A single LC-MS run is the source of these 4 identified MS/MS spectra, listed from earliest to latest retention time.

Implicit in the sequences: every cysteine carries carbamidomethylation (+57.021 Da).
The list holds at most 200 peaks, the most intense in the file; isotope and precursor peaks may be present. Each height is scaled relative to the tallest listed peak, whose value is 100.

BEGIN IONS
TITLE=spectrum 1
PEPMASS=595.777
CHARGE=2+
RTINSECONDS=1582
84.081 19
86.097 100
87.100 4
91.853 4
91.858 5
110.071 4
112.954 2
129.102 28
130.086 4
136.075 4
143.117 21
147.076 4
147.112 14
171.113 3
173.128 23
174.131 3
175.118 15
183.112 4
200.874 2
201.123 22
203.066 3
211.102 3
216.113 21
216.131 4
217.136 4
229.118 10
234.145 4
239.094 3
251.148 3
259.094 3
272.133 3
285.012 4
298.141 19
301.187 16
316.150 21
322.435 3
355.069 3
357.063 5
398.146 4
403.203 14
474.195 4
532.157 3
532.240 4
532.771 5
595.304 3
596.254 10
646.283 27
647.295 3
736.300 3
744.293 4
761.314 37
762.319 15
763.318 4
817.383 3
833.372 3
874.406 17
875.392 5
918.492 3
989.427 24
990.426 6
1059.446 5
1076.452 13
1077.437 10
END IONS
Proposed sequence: LSDLDNENNR via the M+1 peak (confidence 0.99)
Annotation: 86.097 = immonium L/I, 761.314 = y6+, 646.283 = y5+, 989.427 = y8+, 173.128 = a2+, 201.123 = b2+, 316.150 = b3+, 298.141 = b3-H2O+, 874.406 = y7+, 175.118 = y1+, 762.319 = y6+ M+1, 403.203 = y3+, 1076.452 = y9+, 229.118 = DL internal, 990.426 = y8+ M+1, 1059.446 = y9-NH3+, 87.100 = immonium L/I M+1, 183.112 = b2-H2O+, 763.318 = y6+ M+2, 744.293 = y6-NH3+, 532.240 = y4+, 272.133 = y2-NH3+, 174.131 = a2+ M+1, 203.066 = SD internal

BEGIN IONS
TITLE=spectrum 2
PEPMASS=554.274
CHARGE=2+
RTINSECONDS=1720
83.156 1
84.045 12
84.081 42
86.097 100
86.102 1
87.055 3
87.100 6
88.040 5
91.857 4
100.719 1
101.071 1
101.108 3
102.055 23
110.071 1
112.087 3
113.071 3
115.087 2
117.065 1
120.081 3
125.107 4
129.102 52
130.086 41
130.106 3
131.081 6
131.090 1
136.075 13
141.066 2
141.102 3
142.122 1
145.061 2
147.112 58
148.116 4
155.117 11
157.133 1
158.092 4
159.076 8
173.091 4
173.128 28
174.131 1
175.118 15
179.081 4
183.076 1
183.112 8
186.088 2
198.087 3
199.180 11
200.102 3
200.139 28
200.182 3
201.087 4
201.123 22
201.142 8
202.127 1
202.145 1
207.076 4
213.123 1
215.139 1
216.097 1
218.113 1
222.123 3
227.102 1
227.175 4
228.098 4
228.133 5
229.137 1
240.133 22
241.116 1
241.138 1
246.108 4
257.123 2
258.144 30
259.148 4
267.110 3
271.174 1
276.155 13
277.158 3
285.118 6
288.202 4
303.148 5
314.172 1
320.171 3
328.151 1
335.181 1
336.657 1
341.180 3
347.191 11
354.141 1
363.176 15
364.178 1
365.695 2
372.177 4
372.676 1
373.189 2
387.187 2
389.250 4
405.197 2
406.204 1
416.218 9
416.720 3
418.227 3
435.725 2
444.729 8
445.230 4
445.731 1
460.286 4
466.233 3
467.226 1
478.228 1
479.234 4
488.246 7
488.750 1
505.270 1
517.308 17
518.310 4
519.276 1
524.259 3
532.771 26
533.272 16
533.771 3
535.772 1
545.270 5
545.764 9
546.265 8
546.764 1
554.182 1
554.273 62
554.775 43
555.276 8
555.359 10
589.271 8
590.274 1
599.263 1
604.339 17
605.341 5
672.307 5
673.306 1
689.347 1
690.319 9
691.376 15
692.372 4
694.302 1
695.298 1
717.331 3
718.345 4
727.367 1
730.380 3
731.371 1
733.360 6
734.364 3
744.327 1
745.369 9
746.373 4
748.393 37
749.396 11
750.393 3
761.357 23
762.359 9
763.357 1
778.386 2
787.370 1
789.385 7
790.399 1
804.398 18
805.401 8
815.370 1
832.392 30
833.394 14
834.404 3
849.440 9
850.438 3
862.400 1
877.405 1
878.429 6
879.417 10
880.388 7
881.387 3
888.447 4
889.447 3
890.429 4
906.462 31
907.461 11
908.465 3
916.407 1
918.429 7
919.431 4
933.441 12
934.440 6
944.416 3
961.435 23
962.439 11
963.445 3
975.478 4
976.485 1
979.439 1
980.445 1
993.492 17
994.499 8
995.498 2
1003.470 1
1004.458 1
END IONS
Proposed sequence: [Carbamyl]-YRPETAAEK (confidence 0.85)
Annotation: 554.273 = parent++, 147.112 = y1+, 129.102 = y1-H2O+, 554.775 = parent++ M+1, 84.081 = immonium K-NH3, 130.086 = y1-NH3+, 258.144 = y2-H2O+, 832.392 = b7+, 961.435 = b8+, 102.055 = immonium E, 761.357 = b6+, 804.398 = a7+, 363.176 = b2+, 833.394 = b7+ M+1, 136.075 = immonium Y, 276.155 = y2+, 933.441 = a8+, 84.045 = immonium E-H2O, 347.191 = y3+, 962.439 = b8+ M+1, 545.764 = parent-NH3++, 762.359 = b6+ M+1, 745.369 = y7+, 690.319 = b5+, 589.271 = b4+, 546.265 = parent-NH3++ M+1, 805.401 = a7+ M+1, 555.276 = parent++ M+2, 934.440 = a8+ M+1, 733.360 = a6+, 672.307 = b5-H2O+, 545.270 = parent-H2O++, 179.081 = a1+, 259.148 = y2-H2O+ M+1, 746.373 = y7+ M+1, 148.116 = y1+ M+1, 207.076 = b1+, 372.177 = b6-H2O++, 734.364 = a6+ M+1, 101.108 = immonium K, 130.106 = y1-H2O+ M+1, 418.227 = y4+, 112.087 = immonium R-NH3, 277.158 = y2+ M+1, 944.416 = b8-NH3+, 963.445 = b8+ M+2, 834.404 = b7+ M+2, 373.189 = y7++, 815.370 = b7-NH3+, 328.151 = PET internal, 519.276 = y5+, 599.263 = PETAAE internal, 590.274 = b4+ M+1, 364.178 = b2+ M+1, 546.764 = parent-NH3++ M+2, 673.306 = b5-H2O+ M+1, 744.327 = b6-NH3+, 763.357 = b6+ M+2, 335.181 = a2+, 372.676 = b6-H2O++ M+1, 131.090 = y1-NH3+ M+1, 336.657 = b5-H2O++

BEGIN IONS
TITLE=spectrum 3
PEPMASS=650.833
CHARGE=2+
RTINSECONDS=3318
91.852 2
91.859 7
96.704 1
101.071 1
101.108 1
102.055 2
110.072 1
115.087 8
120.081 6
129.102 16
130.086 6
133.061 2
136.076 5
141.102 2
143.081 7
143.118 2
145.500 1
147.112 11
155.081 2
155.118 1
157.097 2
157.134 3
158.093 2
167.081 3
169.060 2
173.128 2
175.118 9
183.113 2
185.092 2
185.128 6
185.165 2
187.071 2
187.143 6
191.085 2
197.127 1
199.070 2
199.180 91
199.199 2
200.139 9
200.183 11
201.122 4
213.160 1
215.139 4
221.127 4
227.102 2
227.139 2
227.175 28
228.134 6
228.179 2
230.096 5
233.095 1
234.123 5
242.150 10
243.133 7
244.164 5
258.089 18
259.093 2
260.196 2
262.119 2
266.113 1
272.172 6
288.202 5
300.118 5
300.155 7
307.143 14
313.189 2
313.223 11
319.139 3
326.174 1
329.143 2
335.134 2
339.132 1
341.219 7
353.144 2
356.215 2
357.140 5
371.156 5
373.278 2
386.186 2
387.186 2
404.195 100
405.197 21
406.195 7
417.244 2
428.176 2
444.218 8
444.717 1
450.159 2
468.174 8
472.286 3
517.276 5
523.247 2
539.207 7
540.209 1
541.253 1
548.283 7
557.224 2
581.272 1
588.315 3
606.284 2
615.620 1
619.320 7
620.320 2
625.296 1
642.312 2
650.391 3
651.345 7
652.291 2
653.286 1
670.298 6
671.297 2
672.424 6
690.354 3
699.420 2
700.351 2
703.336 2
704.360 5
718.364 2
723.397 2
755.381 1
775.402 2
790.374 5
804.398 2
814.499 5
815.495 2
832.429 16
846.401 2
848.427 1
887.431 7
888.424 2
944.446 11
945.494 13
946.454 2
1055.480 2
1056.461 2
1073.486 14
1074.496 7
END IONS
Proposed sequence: LIEGPSDAIPCK via the M+1 peak (confidence 0.99)
Annotation: 404.195 = y3+, 199.180 = a2+, 227.175 = b2+, 405.197 = y3+ M+1, 258.089 = PC internal, 129.102 = y1-H2O+, 1073.486 = y10+, 307.143 = y2+, 944.446 = y9+, 200.183 = a2+ M+1, 147.112 = y1+, 444.218 = y8++, 243.133 = IE internal, 1074.496 = y10+ M+1, 887.431 = y8+, 300.155 = IEG internal, 130.086 = y1-NH3+, 185.128 = AI internal, 371.156 = EGPS internal, 300.118 = PSD internal, 517.276 = y4+, 230.096 = PC-CO internal, 790.374 = y7+, 357.140 = GPSD internal, 215.139 = IE-CO internal, 157.134 = AI-CO internal, 167.081 = PS-H2O internal, 588.315 = y5+, 386.186 = y3-H2O+, 228.179 = b2+ M+1, 185.092 = PS internal, 157.097 = PS-CO internal, 1056.461 = y10-NH3+, 187.071 = EG internal, 703.336 = y6+, 387.186 = SDAI internal, 169.060 = EG-H2O internal, 259.093 = PC internal M+1, 356.215 = b3+, 1055.480 = y10-H2O+, 155.081 = GP internal, 102.055 = immonium E, 444.717 = y8++ M+1, 101.108 = immonium K

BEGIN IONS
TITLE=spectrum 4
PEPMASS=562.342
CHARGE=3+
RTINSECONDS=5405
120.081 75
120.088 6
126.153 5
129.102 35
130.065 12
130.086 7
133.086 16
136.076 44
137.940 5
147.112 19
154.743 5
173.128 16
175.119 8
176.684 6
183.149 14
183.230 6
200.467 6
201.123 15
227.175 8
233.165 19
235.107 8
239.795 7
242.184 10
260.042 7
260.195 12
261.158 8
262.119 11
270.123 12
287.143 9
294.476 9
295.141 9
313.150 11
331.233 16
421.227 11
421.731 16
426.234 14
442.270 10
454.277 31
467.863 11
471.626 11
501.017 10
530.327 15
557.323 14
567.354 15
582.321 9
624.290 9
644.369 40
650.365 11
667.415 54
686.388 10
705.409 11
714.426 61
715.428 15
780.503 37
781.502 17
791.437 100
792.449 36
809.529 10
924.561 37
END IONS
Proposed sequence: LKIPSQLIFNAQALK via the M+1 peak (confidence 0.99)
Annotation: 791.437 = y7+, 120.081 = immonium F, 667.415 = b6+, 644.369 = y6+, 129.102 = y1-H2O+, 147.112 = y1+, 331.233 = y3+, 530.327 = y5+, 426.234 = IPSQ internal, 260.195 = y2+, 313.150 = PSQ internal, 242.184 = b2+, 686.388 = PSQLIF internal, 295.141 = PSQ-H2O internal, 130.086 = y1-NH3+

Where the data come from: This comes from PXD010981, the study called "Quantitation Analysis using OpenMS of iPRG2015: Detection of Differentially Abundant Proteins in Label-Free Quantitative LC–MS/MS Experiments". Species sampled: Saccharomyces cerevisiae. Sample details: strain: S288c (ATCC 204508); material: tryptic digest of whole cells with spiked-in protein digests; spike-in mixture: sample 1. Proteins were digested with trypsin. Acquisition: HCD on Q Exactive.